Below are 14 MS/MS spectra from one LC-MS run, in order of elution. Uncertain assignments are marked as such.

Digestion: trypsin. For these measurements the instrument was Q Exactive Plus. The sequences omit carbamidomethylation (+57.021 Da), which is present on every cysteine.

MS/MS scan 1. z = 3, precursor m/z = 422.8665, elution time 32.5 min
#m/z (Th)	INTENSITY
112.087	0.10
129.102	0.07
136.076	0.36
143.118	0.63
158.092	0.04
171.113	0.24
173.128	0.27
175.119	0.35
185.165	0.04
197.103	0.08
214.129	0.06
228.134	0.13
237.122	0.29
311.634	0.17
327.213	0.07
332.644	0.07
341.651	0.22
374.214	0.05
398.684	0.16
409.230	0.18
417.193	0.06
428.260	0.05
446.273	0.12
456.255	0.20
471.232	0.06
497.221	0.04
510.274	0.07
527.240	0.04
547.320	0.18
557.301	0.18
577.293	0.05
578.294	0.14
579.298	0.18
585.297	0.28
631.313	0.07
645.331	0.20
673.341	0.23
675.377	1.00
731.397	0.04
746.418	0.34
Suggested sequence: no peptide assigned
Observed mass: 1265.578 Da

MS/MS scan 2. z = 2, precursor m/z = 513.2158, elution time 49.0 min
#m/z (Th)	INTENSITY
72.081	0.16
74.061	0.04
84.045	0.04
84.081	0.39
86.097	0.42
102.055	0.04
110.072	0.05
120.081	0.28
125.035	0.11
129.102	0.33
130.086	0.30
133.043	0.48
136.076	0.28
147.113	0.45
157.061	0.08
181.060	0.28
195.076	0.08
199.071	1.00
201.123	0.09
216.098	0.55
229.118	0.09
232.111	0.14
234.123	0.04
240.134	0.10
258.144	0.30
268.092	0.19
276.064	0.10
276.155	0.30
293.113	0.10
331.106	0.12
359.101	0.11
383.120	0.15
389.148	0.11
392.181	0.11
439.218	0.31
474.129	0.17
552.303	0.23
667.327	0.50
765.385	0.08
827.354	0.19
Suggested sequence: TN(-17.03)CDLYEK [likely, 75%]
Observed mass: 1024.417 Da
Peak identities: {"74.061": "a1", "84.045": "imm(E-H2O)", "84.081": "imm(K-NH3)", "86.097": "imm(L/I)", "102.055": "imm(E)", "129.102": "y1-H2O", "130.086": "y1-NH3", "133.043": "imm(C(cam))", "136.076": "imm(Y)", "147.113": "y1", "181.060": "b2-H2O", "199.071": "b2", "201.123": "DL-CO internal", "229.118": "DL internal", "258.144": "y2-H2O", "276.064": "CD internal", "276.155": "y2", "293.113": "YE internal", "331.106": "a3", "359.101": "b3", "389.148": "CDL internal", "392.181": "DLY internal", "439.218": "y3", "474.129": "b4", "552.303": "y4", "667.327": "y5", "827.354": "y6"}

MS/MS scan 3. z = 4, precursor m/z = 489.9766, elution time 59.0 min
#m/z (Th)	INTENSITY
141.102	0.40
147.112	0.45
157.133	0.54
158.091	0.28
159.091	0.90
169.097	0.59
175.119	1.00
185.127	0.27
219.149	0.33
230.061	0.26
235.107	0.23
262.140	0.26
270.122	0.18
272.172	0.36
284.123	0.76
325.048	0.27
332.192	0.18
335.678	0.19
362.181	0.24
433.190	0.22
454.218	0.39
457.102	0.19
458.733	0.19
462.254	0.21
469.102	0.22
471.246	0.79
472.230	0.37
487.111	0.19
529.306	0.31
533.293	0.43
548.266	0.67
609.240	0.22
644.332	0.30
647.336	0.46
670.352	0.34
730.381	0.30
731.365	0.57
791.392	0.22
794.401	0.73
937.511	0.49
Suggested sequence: EIHCSEN(+0.98)GLWSNEKPR [toss-up, 55%]; or EIHCSENGLWSN(+0.98)EKPR [long shot, 35%]
The peaks do not settle the modification site.
Observed mass: 1955.877 Da
Peak identities (top candidate): {"158.091": "y1-NH3", "159.091": "imm(W)", "175.119": "y1", "272.172": "y2", "362.181": "b3-H2O", "458.733": "y7(2+)", "529.306": "y4", "609.240": "b5-H2O", "730.381": "y6"}

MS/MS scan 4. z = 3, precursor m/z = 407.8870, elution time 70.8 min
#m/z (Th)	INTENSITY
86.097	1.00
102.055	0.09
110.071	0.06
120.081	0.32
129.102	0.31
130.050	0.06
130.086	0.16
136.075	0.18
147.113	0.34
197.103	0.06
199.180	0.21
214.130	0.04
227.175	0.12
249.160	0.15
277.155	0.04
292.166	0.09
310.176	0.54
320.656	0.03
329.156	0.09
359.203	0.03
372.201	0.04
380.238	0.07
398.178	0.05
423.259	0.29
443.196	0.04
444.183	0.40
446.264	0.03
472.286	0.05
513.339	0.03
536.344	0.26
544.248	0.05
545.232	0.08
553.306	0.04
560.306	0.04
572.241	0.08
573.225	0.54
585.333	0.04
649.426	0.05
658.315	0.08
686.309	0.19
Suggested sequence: GRDN(+0.98)ELLIYK [near certain, 98%]
Observed mass: 1220.639 Da
Peak identities: {"86.097": "imm(L/I)", "102.055": "imm(E)", "129.102": "y1-H2O", "130.086": "y1-NH3", "136.075": "imm(Y)", "147.113": "y1", "197.103": "b2-NH3", "199.180": "LL-CO internal", "214.130": "b2", "227.175": "LL internal", "249.160": "IY-CO internal", "277.155": "IY internal", "292.166": "y2-H2O", "310.176": "y2", "329.156": "b3", "423.259": "y3", "444.183": "b4", "536.344": "y4", "545.232": "a5", "573.225": "b5", "649.426": "y5", "658.315": "a6", "686.309": "b6"}

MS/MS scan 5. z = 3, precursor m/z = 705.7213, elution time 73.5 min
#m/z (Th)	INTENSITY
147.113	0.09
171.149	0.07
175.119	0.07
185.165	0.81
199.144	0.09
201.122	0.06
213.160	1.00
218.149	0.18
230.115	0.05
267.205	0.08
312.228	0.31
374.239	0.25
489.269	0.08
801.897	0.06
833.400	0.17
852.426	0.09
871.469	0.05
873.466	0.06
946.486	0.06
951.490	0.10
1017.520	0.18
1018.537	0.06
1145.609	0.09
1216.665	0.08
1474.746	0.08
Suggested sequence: VLVVTQGSNAKALTQDDGVAK picked at isotope +1 [near certain, 99%]
Observed mass: 2114.142 Da (M+1 peak)
Peak identities: {"147.113": "y1", "171.149": "VV-CO internal", "185.165": "a2", "199.144": "VV internal", "201.122": "y2-NH3", "213.160": "b2", "218.149": "y2", "230.115": "TQ internal", "312.228": "b3", "374.239": "y4", "489.269": "y5", "801.897": "y16(2+)", "833.400": "y8", "852.426": "y17(2+)", "946.486": "y9", "951.490": "y19(2+)", "1017.520": "y10", "1145.609": "y11", "1216.665": "y12", "1474.746": "y15"}

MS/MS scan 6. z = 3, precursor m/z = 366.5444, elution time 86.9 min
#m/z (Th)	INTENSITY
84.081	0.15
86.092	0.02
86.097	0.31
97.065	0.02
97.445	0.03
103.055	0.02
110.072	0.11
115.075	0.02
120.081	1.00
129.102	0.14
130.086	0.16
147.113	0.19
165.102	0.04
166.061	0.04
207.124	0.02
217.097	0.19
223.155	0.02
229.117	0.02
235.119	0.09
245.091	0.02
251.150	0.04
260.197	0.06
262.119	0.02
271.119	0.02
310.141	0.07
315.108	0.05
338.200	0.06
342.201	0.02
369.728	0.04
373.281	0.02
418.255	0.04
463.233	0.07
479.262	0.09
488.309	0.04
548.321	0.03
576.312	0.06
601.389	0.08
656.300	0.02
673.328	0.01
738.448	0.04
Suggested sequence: FNPHLDIIK picked at isotope +1 [near certain, 99%]
Observed mass: 1096.611 Da (M+1 peak)
Peak identities: {"84.081": "imm(K-NH3)", "86.097": "imm(L/I)", "110.072": "imm(H)", "120.081": "imm(F)", "129.102": "y1-H2O", "130.086": "y1-NH3", "147.113": "y1", "207.124": "PH-CO internal", "223.155": "HL-CO internal", "229.117": "LD internal", "235.119": "PH internal", "245.091": "b2-NH3", "251.150": "HL internal", "260.197": "y2", "262.119": "b2", "342.201": "LDI internal", "369.728": "y6(2+)", "373.281": "y3", "418.255": "y7(2+)", "463.233": "PHLD internal", "479.262": "HLDI internal", "488.309": "y4", "576.312": "PHLDI internal", "601.389": "y5", "738.448": "y6"}

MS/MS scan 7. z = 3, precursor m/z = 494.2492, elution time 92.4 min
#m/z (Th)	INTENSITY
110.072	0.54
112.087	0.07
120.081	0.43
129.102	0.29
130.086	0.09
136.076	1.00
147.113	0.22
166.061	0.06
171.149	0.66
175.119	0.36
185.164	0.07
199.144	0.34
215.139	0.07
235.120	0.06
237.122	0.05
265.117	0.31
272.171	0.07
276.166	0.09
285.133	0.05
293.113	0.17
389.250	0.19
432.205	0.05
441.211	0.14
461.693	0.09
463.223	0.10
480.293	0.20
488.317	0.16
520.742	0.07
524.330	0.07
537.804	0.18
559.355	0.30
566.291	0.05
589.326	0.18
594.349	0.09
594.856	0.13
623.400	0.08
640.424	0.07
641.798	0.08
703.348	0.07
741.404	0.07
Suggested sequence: VVIEDGVGDAVLTR, carrying a calcium ion in place of two protons (+37.947 Da) at an undetermined site [very likely, 90%]
Observed mass: 1479.726 Da
Peak identities: {"112.087": "imm(R-NH3)", "171.149": "a2", "175.119": "y1", "199.144": "b2", "276.166": "y2", "389.250": "y3", "463.223": "y9(2+)", "488.317": "y4", "520.742": "y10(2+)", "559.355": "y5", "641.798": "y12(2+)"}

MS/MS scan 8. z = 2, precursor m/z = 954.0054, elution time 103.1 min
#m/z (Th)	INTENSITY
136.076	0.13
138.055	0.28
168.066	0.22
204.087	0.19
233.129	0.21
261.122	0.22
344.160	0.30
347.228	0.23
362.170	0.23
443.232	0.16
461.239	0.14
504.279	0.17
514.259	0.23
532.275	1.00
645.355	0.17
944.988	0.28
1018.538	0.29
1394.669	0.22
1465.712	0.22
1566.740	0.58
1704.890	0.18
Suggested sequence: KVITAFNDGLNHLDSLK + a sodium ion in place of a proton (+21.982 Da) (site open) [toss-up, 40%]
Observed mass: 1905.996 Da
Peak identities: {"347.228": "y3", "944.988": "p-H2O(2+)", "1018.538": "y9", "1394.669": "y12", "1465.712": "y13", "1566.740": "y14"}

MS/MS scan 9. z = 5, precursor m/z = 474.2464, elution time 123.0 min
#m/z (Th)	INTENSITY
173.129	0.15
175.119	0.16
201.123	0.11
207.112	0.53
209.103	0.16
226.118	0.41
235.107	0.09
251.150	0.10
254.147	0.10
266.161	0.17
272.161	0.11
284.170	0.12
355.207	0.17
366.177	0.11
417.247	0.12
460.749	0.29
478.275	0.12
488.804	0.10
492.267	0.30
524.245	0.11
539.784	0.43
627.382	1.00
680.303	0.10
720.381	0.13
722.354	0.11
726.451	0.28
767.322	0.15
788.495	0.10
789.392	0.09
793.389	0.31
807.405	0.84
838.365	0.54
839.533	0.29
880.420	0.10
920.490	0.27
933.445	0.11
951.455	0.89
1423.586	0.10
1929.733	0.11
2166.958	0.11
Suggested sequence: ASAAGHLDDLPGALSALSDLHAHK [very likely, 90%]
Observed mass: 2366.196 Da
Peptide ends: one end was not made by the enzyme
Peak identities: {"173.129": "LS-CO internal", "201.123": "LS internal", "209.103": "HA internal", "226.118": "PGA internal", "251.150": "HL internal", "254.147": "ALS-H2O internal", "266.161": "y2-H2O", "272.161": "ALS internal", "284.170": "y2", "355.207": "y3", "366.177": "HLD internal", "460.749": "y8(2+)", "492.267": "y4", "539.784": "y10(2+)", "720.381": "y6", "789.392": "y7-H2O", "807.405": "y7", "838.365": "b9", "920.490": "y8", "933.445": "b10-H2O", "951.455": "b10"}

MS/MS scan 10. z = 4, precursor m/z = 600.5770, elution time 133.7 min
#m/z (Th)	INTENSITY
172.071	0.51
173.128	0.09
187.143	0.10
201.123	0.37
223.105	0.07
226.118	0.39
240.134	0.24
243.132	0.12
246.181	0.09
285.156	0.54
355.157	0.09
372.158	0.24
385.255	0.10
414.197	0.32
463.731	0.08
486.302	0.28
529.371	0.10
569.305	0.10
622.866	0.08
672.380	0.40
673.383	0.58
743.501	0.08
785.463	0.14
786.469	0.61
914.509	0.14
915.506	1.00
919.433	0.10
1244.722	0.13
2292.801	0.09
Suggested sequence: NGLEVNDAVDKPQEFTIIAVVK [very likely, 90%]
Observed mass: 2398.279 Da
Peptide ends: one end was not made by the enzyme
Peak identities: {"172.071": "b2", "173.128": "y3(2+)", "246.181": "y2", "285.156": "b3", "414.197": "b4", "529.371": "y5", "622.866": "y11(2+)", "743.501": "y7", "1244.722": "y11"}

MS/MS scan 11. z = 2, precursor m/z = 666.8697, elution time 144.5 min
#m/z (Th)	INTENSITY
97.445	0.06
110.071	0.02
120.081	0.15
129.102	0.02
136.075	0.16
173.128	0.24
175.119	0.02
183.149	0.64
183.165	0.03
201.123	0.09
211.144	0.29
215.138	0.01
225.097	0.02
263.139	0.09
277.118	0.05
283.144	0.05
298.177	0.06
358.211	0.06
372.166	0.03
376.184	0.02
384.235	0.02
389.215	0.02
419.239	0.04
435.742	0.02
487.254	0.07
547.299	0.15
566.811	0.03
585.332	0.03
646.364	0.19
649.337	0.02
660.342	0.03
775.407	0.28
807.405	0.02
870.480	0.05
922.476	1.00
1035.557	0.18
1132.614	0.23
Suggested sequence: SLPIFEVQRPF [near certain, 99%]
Observed mass: 1331.725 Da
Peptide ends: one end was not made by the enzyme
Peak identities: {"120.081": "imm(F)", "173.128": "a2", "183.149": "LP-CO internal", "201.123": "b2", "211.144": "LP internal", "263.139": "y2", "277.118": "FE internal", "298.177": "b3", "358.211": "PIF internal", "376.184": "FEV internal", "384.235": "VQR internal", "419.239": "y3", "487.254": "PIFE internal", "547.299": "y4", "566.811": "y9(2+)", "646.364": "y5", "775.407": "y6", "922.476": "y7", "1035.557": "y8", "1132.614": "y9"}

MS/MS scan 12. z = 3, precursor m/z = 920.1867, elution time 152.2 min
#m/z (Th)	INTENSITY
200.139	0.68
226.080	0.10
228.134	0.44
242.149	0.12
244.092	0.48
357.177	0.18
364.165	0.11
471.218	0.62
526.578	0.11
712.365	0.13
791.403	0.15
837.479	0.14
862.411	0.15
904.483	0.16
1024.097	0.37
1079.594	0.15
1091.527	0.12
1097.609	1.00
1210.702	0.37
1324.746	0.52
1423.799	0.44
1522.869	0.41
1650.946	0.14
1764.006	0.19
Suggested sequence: NINEIQPSVLQVVNLPIVERPVCK [very likely, 90%]
Observed mass: 2757.538 Da
Peptide ends: one end was not made by the enzyme
Peak identities: {"200.139": "a2", "226.080": "NE-H2O internal", "228.134": "b2", "242.149": "IQ internal", "244.092": "NE internal", "357.177": "INE internal", "471.218": "b4", "712.365": "b6", "791.403": "b7-H2O", "1024.097": "y18(2+)", "1079.594": "y9-H2O", "1097.609": "y9", "1210.702": "y10", "1324.746": "y11", "1423.799": "y12", "1522.869": "y13", "1650.946": "y14", "1764.006": "y15"}

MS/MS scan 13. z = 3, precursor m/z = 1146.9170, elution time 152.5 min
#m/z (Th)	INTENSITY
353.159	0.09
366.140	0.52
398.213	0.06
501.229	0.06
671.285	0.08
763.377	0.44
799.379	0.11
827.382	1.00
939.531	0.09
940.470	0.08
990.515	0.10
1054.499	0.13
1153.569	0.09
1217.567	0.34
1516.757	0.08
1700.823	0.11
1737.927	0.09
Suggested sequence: AVDQSVLLLKPEDELSPSWIYNLPGM(+15.99)QHNK picked at isotope +1 [toss-up, 50%]; or AVDQSVLLLKPEDELSPSWIYNLP(+15.99)GMQHNK picked at isotope +1 [long shot, 35%]
The peaks do not settle the modification site.
Observed mass: 3437.729 Da (M+1 peak)
Peak identities (top candidate): {"398.213": "y3", "501.229": "b5", "671.285": "PEDELS internal", "827.382": "y7", "940.470": "y8", "990.515": "y9-CH4SO", "1054.499": "y9", "1153.569": "y10-CH4SO", "1217.567": "y10", "1516.757": "y12", "1700.823": "y14", "1737.927": "b16"}

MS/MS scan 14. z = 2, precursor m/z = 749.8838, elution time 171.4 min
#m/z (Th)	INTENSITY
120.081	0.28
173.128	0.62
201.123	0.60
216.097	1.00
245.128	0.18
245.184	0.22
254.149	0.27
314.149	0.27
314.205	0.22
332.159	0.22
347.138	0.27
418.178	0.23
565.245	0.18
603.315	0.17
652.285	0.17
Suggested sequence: TNMAFSPFSIASLL [very likely, 90%]
Observed mass: 1497.753 Da
Peptide ends: one end was not made by the enzyme
Peak identities: {"120.081": "imm(F)", "173.128": "SI-CO internal", "201.123": "SI internal", "216.097": "b2", "245.128": "PF internal", "245.184": "y2", "314.149": "FSP-H2O internal", "314.205": "y3-H2O", "332.159": "FSP internal", "347.138": "b3", "418.178": "b4", "565.245": "b5", "603.315": "PFSIAS internal", "652.285": "b6"}